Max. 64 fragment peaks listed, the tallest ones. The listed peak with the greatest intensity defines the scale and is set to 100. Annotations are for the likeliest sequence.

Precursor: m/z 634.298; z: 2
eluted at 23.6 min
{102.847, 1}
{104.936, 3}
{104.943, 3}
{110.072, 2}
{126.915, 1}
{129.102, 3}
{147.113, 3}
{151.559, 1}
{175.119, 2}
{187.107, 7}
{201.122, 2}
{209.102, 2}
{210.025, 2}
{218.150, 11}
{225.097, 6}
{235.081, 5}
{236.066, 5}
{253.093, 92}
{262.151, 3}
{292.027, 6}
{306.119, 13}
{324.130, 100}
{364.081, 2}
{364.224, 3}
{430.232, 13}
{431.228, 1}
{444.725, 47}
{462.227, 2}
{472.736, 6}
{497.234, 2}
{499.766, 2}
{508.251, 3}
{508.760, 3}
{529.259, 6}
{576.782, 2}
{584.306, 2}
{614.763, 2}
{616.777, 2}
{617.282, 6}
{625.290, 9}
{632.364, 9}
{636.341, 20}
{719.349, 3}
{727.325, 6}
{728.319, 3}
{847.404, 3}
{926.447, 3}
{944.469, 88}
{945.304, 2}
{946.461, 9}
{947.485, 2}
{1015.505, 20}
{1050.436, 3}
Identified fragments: 324.130 = b3; 253.093 = b2; 944.469 = y10; 1015.505 = y11; 430.232 = y4; 306.119 = b3-H2O; 218.150 = y2; 625.290 = precursor-H2O 2+; 472.736 = y10 2+; 225.097 = a2; 235.081 = b2-H2O; 147.113 = y1; 508.251 = y11 2+; 926.447 = y10-H2O; 129.102 = y1-H2O; 719.349 = y7; 847.404 = y9; 1050.436 = b11; 110.072 = imm. H; 209.102 = int. HA; 576.782 = y12 2+; 201.122 = y2-NH3
Rank 1: DHAPGATSTPDAK
Est. probability: 0.99
Not ruled out: none found
Mods: none
Formula: C52H82N16O21
Matched intensity: 70%
Cleavages seen: 8 of 12
Protein: GPRIN family member 3 (Gprin3, A0ABK0LZG4)
Residues: 591-603
Taxon: Rattus norvegicus

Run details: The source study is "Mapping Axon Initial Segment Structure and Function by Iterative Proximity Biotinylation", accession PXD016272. The origin of the sample is Rattus norvegicus. Conditions of this sample: strain: Sprague-Dawley; material: primary hippocampal neurons; extract: streptavidin pull-down of biotinylated proteins. Enzyme: trypsin. Frag. method: HCD.